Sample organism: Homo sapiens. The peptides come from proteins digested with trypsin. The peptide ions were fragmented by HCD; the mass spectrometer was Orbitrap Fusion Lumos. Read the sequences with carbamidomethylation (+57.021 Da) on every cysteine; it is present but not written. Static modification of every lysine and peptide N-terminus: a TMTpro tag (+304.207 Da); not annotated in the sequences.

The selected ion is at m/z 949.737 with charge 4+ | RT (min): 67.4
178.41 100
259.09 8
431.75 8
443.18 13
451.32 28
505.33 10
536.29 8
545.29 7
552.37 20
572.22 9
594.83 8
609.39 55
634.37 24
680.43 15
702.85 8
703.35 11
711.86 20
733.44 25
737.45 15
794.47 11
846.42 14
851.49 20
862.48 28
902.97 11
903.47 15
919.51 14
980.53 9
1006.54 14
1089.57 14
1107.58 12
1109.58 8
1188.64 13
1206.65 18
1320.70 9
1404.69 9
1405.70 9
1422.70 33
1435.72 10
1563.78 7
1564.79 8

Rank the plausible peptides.
* TVEVEGSTVNDQQLEEVVLPSEEEGGGAGTK (99%)

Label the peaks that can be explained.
{"y1 +K": 451.32, "y2 +T": 552.37, "y3 +G": 609.39, "y4 +A": 680.43, "y5 +G": 737.45, "y6 +G": 794.47, "y7 +G": 851.49, "y8 +E": 980.53, "y9 +E": 1109.58, "y12 +PSE": 1422.70, "y12^2+": 711.86, "b2 +TV": 505.33, "b3 +E": 634.37, "b4 +V": 733.44, "b5 +E": 862.48, "b6 +G": 919.51, "b7 +S": 1006.54, "b8 +T": 1107.58, "b9 +V": 1206.65, "b10 +N": 1320.70, "b11 +D": 1435.72, "b12 +Q": 1563.78, "y12-H2O": 1404.69, "y12-H2O^2+": 702.85, "b8-H2O": 1089.57, "b9-H2O": 1188.64, "int(EE)": 259.09, "int(PSEE)": 443.18, "int(PSEEE)": 572.22, "y12-H2O^2+ isotope": 703.35, "y12-H2O isotope": 1405.70, "b12 isotope": 1564.79}

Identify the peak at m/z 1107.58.
At m/z 1107.58: b8, corresponding to the first 8 residues (TVEVEGST), charge 1+.

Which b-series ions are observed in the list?
b2, b3, b4, b5, b6, b7, b8, b9, b10, b11 and b12.